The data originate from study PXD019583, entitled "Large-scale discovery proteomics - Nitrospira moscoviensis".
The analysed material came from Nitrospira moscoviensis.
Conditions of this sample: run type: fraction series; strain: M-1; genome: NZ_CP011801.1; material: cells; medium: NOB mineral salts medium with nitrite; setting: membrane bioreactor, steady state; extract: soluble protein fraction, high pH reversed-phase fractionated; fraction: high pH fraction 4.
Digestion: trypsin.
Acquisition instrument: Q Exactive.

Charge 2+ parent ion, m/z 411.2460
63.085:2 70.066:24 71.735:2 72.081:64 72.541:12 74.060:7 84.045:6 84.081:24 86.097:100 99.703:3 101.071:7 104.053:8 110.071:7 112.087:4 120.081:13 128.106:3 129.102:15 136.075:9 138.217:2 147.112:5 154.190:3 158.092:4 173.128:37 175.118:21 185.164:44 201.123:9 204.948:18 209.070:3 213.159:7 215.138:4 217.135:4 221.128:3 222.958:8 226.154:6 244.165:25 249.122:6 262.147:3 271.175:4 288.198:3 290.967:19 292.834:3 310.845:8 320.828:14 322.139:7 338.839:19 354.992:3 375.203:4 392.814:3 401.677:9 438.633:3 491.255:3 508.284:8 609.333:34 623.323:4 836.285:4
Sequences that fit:
1. VITGYLR	90%
Modifications: none | Theoretical neutral mass: 820.4807 Da | Precursor error: -3.9 ppm | Bonds covered: 4 of 6 | Protein: Uroporphyrinogen decarboxylase (hemE, A0A0K2G989) | Organism: Nitrospira moscoviensis | Observed mass: 820.477 Da
Marked peaks: 86.10 (Imm-L/I), 72.08 (Imm-V), 185.16 (a2), 609.33 (y5), 175.12 (y1), 136.08 (Imm-Y), 508.28 (y4), 74.06 (Imm-T), 322.14 (internal-TGY), 213.16 (b2), 112.09 (Imm-R-NH3), 158.09 (y1-NH3), 271.18 (y2-NH3), 215.14 (internal-IT), 491.26 (y4-NH3), 288.20 (y2)